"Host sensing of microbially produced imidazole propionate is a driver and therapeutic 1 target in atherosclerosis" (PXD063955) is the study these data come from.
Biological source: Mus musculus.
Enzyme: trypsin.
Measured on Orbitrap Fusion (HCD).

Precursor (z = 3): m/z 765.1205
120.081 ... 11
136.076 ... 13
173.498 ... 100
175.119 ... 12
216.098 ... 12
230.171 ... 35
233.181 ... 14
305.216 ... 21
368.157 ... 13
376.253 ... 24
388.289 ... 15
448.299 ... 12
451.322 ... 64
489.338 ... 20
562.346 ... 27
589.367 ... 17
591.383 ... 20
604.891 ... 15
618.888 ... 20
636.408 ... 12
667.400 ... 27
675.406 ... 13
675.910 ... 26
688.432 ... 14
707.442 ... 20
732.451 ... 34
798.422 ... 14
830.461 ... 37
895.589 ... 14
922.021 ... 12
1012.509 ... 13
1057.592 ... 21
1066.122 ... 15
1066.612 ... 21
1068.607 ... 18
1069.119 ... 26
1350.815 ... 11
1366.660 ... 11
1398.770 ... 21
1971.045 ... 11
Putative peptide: [+304.2071]-TGK[+304.2071]PMINLYTDK[+304.2071]
Assignment confidence: very strong
Modifications: a TMTpro tag on the N-terminus, a TMTpro tag on K3 and a TMTpro tag on K12 | Calculated monoisotopic mass: 2292.3333 Da | Mass error: +2.8 ppm | Intensity explained: 42% | Bond coverage: 7 of 11 | Source protein: TAF15 RNA polymerase II, TATA box binding protein (TBP)-associated factor (Taf15, Q8BQ46) | Organism: Mus musculus | Observed mass: 2292.340 Da
Identified fragments:
451.322,y1
830.461,y4
732.451,b8²⁺
562.346,b5²⁺
667.400,y3
675.910,b7²⁺
1057.592,y6
1398.770,y9
305.216,whole tag
618.888,b6²⁺
895.589,b3
136.076,imm. Y
922.021,b11²⁺
448.299,b3²⁺
1350.815,b7